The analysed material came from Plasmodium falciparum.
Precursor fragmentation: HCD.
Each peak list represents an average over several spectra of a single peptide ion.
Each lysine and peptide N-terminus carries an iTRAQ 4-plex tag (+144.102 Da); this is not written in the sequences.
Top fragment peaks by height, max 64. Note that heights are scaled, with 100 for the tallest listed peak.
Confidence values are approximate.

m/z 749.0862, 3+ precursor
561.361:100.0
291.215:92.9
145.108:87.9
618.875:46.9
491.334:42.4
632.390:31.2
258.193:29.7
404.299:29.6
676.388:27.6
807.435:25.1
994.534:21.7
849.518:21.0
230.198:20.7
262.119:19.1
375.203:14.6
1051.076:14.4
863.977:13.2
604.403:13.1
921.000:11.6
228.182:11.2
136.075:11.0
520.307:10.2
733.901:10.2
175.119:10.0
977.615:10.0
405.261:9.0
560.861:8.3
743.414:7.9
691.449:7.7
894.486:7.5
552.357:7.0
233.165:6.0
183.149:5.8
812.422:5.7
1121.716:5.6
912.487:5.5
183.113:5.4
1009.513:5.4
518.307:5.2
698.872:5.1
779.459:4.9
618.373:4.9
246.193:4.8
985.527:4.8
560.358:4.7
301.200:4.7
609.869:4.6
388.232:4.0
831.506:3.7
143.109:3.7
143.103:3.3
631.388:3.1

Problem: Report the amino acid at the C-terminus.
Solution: K (lysine).

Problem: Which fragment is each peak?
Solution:
291.215,y1
404.299,y2
491.334,y3
691.449,y5
849.518,y7
1121.716,y8
561.361,y8(2+)
618.875,y9(2+)
676.388,y10(2+)
733.901,y11(2+)
807.435,y12(2+)
863.977,y13(2+)
921.000,y14(2+)
994.534,y15(2+)
258.193,b1
405.261,b2
632.390,b4
779.459,b5
894.486,b6
1009.513,b7
698.872,b9(2+)
831.506,y7-H2O
552.357,y8-H2O(2+)
609.869,y9-H2O(2+)
985.527,y15-H2O(2+)
812.422,b12-H2O(2+)
230.198,a1
604.403,a4
743.414,precursor-NH3(3+)
262.119,FN internal
375.203,FNL internal
388.232,DK internal
518.307,KTGS internal
145.108,tag ion

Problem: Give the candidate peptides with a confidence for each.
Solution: IFNLFDDDKTGSISLK 99%